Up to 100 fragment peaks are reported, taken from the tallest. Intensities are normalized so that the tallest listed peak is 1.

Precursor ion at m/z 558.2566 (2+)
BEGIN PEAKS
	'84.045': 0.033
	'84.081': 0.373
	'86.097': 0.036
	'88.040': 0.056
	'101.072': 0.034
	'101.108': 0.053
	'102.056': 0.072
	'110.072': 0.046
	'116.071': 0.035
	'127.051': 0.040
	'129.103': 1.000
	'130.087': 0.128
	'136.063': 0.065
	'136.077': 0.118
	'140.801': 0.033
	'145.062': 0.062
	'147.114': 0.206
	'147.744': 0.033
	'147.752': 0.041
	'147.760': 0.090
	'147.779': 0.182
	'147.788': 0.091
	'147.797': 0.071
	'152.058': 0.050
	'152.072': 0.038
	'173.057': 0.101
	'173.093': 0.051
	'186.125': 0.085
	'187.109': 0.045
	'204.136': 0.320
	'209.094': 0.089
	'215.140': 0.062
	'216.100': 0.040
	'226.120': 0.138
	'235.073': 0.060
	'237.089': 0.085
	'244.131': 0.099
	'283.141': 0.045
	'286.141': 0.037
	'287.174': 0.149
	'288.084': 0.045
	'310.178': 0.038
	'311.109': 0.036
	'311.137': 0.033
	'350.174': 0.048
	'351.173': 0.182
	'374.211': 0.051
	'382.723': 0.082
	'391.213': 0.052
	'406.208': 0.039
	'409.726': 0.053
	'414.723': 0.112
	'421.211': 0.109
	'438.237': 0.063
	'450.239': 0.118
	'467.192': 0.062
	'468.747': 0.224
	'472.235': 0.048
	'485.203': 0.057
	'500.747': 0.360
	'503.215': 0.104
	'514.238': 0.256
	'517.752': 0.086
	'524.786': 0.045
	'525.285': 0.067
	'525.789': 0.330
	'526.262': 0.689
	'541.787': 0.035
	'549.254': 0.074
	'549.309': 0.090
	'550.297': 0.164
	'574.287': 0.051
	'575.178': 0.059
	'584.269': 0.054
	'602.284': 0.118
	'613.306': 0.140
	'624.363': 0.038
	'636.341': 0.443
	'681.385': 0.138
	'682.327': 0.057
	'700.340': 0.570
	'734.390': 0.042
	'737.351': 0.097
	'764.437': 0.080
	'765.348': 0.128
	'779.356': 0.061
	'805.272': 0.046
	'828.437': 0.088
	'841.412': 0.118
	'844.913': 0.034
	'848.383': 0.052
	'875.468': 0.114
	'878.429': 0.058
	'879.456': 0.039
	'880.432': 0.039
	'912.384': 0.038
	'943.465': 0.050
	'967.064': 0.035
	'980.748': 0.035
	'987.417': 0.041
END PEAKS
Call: DGDKSVYM(+15.99)GK
Match probability: 0.99
Modified residues: oxidation on M8
Theoretical neutral mass: 1114.4965 Da
Precursor error: +1.9 ppm
Explained intensity: 66%
Residues whose order the peaks leave open: none
Annotated peaks: immonium K-NH3 (84.081), a1 (88.040), immonium K (101.108), y1-H2O (129.103), y1-NH3 (130.087), immonium Y (136.077), a2 (145.062), y1 (147.114), b2 (173.057), y2-H2O (186.125), y2-NH3 (187.109), y2 (204.136), y3-CH4SO (287.174), b3 (288.084), internal SVY (350.174), y3 (351.173), y7-CH4SO^2 (382.723), y7-NH3^2 (406.208), y7^2 (414.723), y4-CH4SO (450.239), y9-CH4SO^2 (468.747), y8^2 (472.235), b9^2 (485.203), y9^2 (500.747), b5 (503.215), y4 (514.238), p-CH4SO^2 (526.262), p-H2O^2 (549.254), y5-CH4SO (549.309), a6 (574.287), b6-H2O (584.269), b6 (602.284), y5 (613.306), y6-CH4SO (636.341), y6-H2O (682.327), y6 (700.340), a7 (737.351), y7-CH4SO (764.437), b7 (765.348), y7 (828.437), b8-CH4SO (848.383), y8-CH4SO (879.456), b8 (912.384), y8 (943.465)

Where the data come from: Taxonomy: Borreliella burgdorferi. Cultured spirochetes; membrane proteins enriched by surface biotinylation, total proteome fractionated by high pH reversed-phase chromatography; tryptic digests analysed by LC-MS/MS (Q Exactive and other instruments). Sample details: run type: fraction series; strain: B31-5A4; extract: total proteome, high pH reversed-phase fractionation; fraction: fraction 3.